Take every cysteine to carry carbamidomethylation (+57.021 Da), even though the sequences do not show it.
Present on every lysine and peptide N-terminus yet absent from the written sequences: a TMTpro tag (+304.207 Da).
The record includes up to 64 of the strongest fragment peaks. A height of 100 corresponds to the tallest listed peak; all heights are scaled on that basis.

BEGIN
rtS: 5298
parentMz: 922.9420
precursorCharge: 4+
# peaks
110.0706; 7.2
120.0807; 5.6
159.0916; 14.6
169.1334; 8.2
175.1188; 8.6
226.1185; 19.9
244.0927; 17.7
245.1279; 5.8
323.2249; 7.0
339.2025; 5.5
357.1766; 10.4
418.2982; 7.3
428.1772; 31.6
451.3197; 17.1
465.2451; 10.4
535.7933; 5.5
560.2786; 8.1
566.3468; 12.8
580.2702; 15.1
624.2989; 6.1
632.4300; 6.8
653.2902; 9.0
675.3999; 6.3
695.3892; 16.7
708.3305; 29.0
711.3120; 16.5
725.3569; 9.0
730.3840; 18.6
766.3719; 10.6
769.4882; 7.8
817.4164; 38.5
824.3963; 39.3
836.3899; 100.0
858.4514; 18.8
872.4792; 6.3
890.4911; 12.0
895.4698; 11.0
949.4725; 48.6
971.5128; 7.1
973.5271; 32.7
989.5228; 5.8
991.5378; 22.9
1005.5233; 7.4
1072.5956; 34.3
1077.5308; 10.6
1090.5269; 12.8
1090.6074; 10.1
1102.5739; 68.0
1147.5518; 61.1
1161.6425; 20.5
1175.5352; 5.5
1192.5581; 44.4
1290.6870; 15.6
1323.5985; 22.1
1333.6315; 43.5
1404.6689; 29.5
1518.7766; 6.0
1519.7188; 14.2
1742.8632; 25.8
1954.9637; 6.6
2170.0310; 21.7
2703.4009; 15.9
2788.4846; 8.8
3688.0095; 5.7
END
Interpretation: CDQQIQDMPVPQSDPQLAWGCISGLQQER [99%]
Modifications: only the fixed ones
Mass error: -0.4 ppm
Intensity explained: 57%
Backbone bonds with an ion: 18 of 28
Measured neutral mass: 3687.739 Da
Residues the ladder does not order: P9-V10, P11-D14, P15-L17, C21-I22, G24-L25, Q26-E28
Fragment assignments:
159.0916 → Imm-W
175.1188 → y1
226.1185 → PQ internal
244.0927 → DQ internal
339.2025 → PQL internal
357.1766 → IQD internal
428.1772 → PQSD internal
465.2451 → b1
560.2786 → y4
580.2702 → b2
624.2989 → PVPQSD internal
653.2902 → PQSDPQ internal
708.3305 → b3
730.3840 → y6
817.4164 → y7
836.3899 → b4
949.4725 → b5
1077.5308 → b6
1090.5269 → y9
1147.5518 → y10
1175.5352 → b7-NH3
1192.5581 → b7
1323.5985 → b8
1333.6315 → y11
1404.6689 → y12
1519.7188 → b10
1742.8632 → y15
2170.0310 → y19

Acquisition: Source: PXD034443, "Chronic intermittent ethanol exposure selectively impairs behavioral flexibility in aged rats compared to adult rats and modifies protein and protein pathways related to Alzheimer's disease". The biological material was derived from Rattus norvegicus. Sample details: material: hippocampus; time: young adult (8 weeks old at start); tmt mix: ethanol gavage and water gavage rats; fraction: 18. Proteolysis was carried out with trypsin. Tandem mass spectra were obtained on Q Exactive HF.